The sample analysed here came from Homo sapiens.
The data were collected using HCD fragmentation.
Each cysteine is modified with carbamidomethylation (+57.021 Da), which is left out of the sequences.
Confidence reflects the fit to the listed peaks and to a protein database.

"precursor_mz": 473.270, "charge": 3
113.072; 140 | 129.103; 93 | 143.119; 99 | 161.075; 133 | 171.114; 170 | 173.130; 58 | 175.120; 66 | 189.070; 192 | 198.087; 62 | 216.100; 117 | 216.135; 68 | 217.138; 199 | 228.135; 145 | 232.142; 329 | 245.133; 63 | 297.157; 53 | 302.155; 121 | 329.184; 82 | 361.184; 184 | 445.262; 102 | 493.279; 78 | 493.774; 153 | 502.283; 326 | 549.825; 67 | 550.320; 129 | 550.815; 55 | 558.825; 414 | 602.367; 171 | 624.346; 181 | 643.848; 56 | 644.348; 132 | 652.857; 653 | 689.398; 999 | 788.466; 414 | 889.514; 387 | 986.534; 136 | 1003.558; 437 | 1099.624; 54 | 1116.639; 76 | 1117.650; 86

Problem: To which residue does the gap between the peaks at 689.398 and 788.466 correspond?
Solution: The gap is 99.068, which matches valine (V), residue mass 99.068.

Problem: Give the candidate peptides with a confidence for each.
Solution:
- LGMLNTVSKIRGQ[Deamidated]: secure

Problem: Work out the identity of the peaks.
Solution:
- 143.12: a2
- 161.08: GM-CO internal
- 171.11: b2
- 189.07: GM internal
- 198.09: NT-H2O internal
- 216.10: NT internal
- 216.14: SK internal
- 217.14: ML-CO internal
- 228.14: LN internal
- 245.13: ML internal
- 302.16: b3
- 329.18: LNT internal
- 361.18: y3
- 445.26: y8²⁺
- 493.28: y9-H2O²⁺
- 493.77: y9-NH3²⁺
- 502.28: y9²⁺
- 549.83: y10-H2O²⁺
- 558.83: y10²⁺
- 602.37: y5
- 624.35: y11²⁺
- 643.85: y12-H2O²⁺
- 644.35: y12-NH3²⁺
- 652.86: y12²⁺
- 689.40: y6
- 788.47: y7
- 889.51: y8
- 986.53: y9-NH3
- 1003.56: y9
- 1099.62: y10-NH3
- 1116.64: y10
- 1117.65: y10 isotope

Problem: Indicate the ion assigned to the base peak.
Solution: It is y6 at m/z 689.398: the last 6 residues (SKIRGQ), charge 1+.